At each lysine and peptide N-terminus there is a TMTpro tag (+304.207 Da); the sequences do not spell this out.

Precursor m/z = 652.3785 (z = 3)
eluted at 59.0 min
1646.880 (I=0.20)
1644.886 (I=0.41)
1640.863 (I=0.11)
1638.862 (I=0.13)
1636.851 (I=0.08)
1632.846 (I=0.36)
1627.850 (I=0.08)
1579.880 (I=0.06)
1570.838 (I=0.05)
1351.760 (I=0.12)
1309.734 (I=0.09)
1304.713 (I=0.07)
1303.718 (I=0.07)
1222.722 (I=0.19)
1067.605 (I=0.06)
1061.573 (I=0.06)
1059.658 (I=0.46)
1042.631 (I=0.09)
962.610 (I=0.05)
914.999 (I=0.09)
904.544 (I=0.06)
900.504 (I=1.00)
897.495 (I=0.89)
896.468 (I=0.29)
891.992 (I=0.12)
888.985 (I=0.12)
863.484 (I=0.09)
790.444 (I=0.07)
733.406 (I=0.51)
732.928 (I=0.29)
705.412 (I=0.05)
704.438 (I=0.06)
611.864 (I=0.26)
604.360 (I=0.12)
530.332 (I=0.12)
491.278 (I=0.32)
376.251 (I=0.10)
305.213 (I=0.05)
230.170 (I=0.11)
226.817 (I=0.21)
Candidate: ADLEYPLQNKR
Confidence: 99%
Alternatives: none found
Modified residues: only the fixed ones | Chemical formula: C75[13C]14H145N19[15N]4O25 | Monoisotopic mass: 1954.1133 Da | Precursor mass error: +0.2 ppm | Share of listed intensity explained: 42% | Cleavages seen: 6 of 10 | Protein: Asparagine--tRNA ligase (asnS, Q6MP15) | Position in protein: 153-163 | Protein's organism: Bdellovibrio bacteriovorus
Peak identities: cleaved tag 305.213; b1 376.251; b2 491.278; y6++ 530.332; b3 604.360; y7++ 611.864; y3-NH3 704.438; a4 705.412; y9++ 732.928; b4 733.406; y10++ 790.444; b5 896.468; y5 962.610; y6-NH3 1042.631; y6 1059.658; y7 1222.722; y8 1351.760; y10 1579.880

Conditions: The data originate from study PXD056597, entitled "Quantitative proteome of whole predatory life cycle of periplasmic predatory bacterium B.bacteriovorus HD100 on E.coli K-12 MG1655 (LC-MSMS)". This sample is of Bdellovibrio bacteriovorus HD100 origin. Recorded for this sample: strain: HD100 and K-12 MG1655; material: cell pellet; genotype: wild type; medium: Ca/HEPES buffer. Proteins were digested with trypsin. The instrument was Orbitrap Fusion Lumos.